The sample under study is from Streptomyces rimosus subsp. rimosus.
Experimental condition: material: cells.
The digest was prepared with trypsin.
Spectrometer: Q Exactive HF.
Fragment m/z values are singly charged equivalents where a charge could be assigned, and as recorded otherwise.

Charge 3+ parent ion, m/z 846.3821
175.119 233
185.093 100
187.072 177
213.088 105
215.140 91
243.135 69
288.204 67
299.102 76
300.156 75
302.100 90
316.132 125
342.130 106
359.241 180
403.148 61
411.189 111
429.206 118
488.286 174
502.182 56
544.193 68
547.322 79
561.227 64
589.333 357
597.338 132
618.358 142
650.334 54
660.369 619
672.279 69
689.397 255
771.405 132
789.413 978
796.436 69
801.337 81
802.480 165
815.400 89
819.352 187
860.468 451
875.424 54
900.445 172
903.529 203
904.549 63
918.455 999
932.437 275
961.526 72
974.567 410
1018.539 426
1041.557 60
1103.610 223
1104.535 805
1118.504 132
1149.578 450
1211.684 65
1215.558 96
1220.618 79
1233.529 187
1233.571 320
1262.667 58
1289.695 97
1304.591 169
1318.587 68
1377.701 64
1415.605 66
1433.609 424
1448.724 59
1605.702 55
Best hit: DPESDKFIGEDAEWEEATEALR
Confidence: near certain
Modified residues: none
Formula: C109H161N27O43
Precursor mass error: +0.1 ppm
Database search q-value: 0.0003
From protein: Threonine--tRNA ligase (thrS1, A0ABY3ZA50)
Location: 443-464
Organism: Streptomyces rimosus
Residues whose order the peaks leave open: D1-P2, S4-D5, G9-E10
Peak annotations:
* 175.119 = y1
* 185.093 = a2
* 187.072 = int GE
* 213.088 = b2
* 288.204 = y2
* 300.156 = int IGE
* 302.100 = int GED
* 316.132 = int EW
* 342.130 = b3
* 359.241 = y3
* 488.286 = y4
* 544.193 = b5
* 589.333 = y5
* 660.369 = y6
* 672.279 = b6
* 771.405 = y7-H2O
* 789.413 = y7
* 801.337 = b7-H2O
* 819.352 = b7
* 900.445 = y8-H2O
* 918.455 = y8
* 932.437 = b8
* 1104.535 = y9
* 1118.504 = b10
* 1215.558 = y10-H2O
* 1233.529 = b11
* 1233.571 = y10
* 1415.605 = b13-H2O
* 1433.609 = b13
* 1605.702 = y14